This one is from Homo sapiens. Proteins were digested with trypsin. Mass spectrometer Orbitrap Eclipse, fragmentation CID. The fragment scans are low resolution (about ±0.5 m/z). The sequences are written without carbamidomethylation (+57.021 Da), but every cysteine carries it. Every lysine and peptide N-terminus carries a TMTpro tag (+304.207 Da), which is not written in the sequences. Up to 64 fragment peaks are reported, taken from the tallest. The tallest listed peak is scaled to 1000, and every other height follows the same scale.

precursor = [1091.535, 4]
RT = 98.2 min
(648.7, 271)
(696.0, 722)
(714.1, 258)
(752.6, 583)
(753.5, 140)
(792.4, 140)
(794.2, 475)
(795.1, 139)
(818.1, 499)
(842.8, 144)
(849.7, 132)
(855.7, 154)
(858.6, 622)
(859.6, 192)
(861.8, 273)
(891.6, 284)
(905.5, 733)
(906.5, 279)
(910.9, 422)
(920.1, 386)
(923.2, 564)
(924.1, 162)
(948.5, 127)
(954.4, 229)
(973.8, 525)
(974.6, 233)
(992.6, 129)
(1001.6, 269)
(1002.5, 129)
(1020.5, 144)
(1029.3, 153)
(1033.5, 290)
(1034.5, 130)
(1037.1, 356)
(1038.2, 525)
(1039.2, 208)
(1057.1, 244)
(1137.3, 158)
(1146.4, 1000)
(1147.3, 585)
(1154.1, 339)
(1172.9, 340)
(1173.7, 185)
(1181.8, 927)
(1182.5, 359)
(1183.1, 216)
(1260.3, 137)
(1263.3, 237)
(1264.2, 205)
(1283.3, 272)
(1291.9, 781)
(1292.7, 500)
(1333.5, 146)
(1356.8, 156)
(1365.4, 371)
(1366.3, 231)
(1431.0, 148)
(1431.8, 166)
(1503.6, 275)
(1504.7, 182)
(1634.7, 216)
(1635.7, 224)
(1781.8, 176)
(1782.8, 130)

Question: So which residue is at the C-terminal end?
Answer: Residue: lysine (K).

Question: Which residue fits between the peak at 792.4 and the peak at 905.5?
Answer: Gap: 113.1 | Match: leucine or isoleucine (L/I) | Residue mass: 113.1

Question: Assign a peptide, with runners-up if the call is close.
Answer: NEEDIGAGDQGLMFGYATDETEECMPLTIVLAHK 99%

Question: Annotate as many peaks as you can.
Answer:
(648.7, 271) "y9²⁺"
(696.0, 722) "?"
(714.1, 258) "y10²⁺"
(752.6, 583) "?"
(753.5, 140) "?"
(792.4, 140) "b4"
(794.2, 475) "y11²⁺"
(795.1, 139) "?"
(818.1, 499) "?"
(842.8, 144) "y19³⁺"
(849.7, 132) "?"
(855.7, 154) "?"
(858.6, 622) "y12²⁺"
(859.6, 192) "?"
(861.8, 273) "?"
(891.6, 284) "b14²⁺"
(905.5, 733) "b5"
(906.5, 279) "b5+i"
(910.9, 422) "?"
(920.1, 386) "?"
(923.2, 564) "y13²⁺"
(924.1, 162) "?"
(948.5, 127) "?"
(954.4, 229) "y22³⁺"
(973.8, 525) "y14²⁺"
(974.6, 233) "?"
(992.6, 129) "?"
(1001.6, 269) "b16²⁺"
(1002.5, 129) "?"
(1020.5, 144) "?"
(1029.3, 153) "?"
(1033.5, 290) "b7"
(1034.5, 130) "b7+i"
(1037.1, 356) "b17²⁺"
(1038.2, 525) "y15²⁺"
(1039.2, 208) "?"
(1057.1, 244) "?"
(1137.3, 158) "?"
(1146.4, 1000) "y17²⁺"
(1147.3, 585) "?"
(1154.1, 339) "?"
(1172.9, 340) "?"
(1173.7, 185) "?"
(1181.8, 927) "y18²⁺"
(1182.5, 359) "?"
(1183.1, 216) "?"
(1260.3, 137) "b21²⁺"
(1263.3, 237) "y19²⁺"
(1264.2, 205) "?"
(1283.3, 272) "?"
(1291.9, 781) "y20²⁺"
(1292.7, 500) "?"
(1333.5, 146) "b10"
(1356.8, 156) "?"
(1365.4, 371) "y21²⁺"
(1366.3, 231) "?"
(1431.0, 148) "y22²⁺"
(1431.8, 166) "?"
(1503.6, 275) "b12"
(1504.7, 182) "b12+i"
(1634.7, 216) "b13"
(1635.7, 224) "b13+i"
(1781.8, 176) "b14"
(1782.8, 130) "b14+i"

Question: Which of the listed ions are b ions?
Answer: b4, b5, b7, b10, b12, b13, b14, b16, b17 and b21.

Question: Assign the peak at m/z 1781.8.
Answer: That's b14 at m/z 1781.8, in other words the first 14 residues (NEEDIGAGDQGLMF), charge 1+.

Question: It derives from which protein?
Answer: S-adenosylmethionine synthase isoform type-2 (MAT2A, P31153), residues 126 to 159.

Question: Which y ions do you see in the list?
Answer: y9, y10, y11, y12, y13, y14, y15, y17, y18, y19, y20, y21 and y22.